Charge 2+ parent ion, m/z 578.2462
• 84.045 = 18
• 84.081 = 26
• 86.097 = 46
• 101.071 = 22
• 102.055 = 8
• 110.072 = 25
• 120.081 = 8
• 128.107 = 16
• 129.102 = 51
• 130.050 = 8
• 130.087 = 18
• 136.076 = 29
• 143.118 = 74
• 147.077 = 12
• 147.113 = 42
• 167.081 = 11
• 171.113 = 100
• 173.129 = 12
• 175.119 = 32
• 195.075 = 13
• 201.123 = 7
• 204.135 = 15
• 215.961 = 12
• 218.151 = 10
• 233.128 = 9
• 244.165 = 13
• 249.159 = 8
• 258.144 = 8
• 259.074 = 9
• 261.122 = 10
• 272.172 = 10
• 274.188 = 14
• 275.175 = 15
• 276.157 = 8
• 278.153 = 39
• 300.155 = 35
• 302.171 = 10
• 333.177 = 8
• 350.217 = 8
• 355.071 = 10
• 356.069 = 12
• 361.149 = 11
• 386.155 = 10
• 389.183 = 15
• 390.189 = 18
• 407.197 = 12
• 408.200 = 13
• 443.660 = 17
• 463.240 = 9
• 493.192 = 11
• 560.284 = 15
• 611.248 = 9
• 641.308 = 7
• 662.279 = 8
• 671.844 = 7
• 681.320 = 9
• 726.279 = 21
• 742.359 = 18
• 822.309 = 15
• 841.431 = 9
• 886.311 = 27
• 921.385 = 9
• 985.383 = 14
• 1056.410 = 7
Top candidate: VAVC[Carbamidomethyl]DMM[Oxidation]EGK, toss-up; or VAVC[Carbamidomethyl]DM[Oxidation]MEGK, toss-up
Measured neutral mass: 1154.478 Da
Assigned peaks (best match):
84.045	imm. E-H2O
84.081	imm. K-NH3
102.055	imm. E
129.102	y1-H2O
130.087	y1-NH3
143.118	a2
147.113	y1
171.113	b2
204.135	y2
333.177	y3
443.660	y7^2
493.192	y8^2
611.248	y5
662.279	y6-CH4SO
726.279	y6
822.309	y7-CH4SO
886.311	y7
921.385	y8-CH4SO
985.383	y8
1056.410	y9

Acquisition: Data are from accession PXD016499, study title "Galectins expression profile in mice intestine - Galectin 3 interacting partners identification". Organism(s): Mus musculus. Digestion of the proteins employed trypsin. Spectra were acquired by HCD fragmentation.